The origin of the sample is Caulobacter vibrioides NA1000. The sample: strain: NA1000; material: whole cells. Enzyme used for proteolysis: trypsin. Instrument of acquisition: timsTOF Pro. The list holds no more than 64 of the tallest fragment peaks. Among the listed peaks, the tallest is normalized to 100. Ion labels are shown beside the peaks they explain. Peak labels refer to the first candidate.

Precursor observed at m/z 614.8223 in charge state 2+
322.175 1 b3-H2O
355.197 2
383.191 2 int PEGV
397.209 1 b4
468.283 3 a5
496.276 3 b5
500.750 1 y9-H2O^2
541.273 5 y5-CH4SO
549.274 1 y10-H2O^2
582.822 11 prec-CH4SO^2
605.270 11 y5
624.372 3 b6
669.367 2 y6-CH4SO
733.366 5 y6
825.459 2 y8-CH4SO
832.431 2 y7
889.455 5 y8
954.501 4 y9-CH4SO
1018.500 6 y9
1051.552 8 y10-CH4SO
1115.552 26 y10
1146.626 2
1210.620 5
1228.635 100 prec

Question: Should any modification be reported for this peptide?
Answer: Yes. On the peptide: oxidation on M9.

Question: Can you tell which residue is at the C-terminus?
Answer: It is arginine (R).

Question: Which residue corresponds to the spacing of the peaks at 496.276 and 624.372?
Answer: Observed difference: 128.096. Matching residue: lysine (K). Residue mass: 128.095.

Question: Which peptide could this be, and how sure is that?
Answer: LPEGVKPAM(+15.99)DR
Assignment confidence: secure, 99%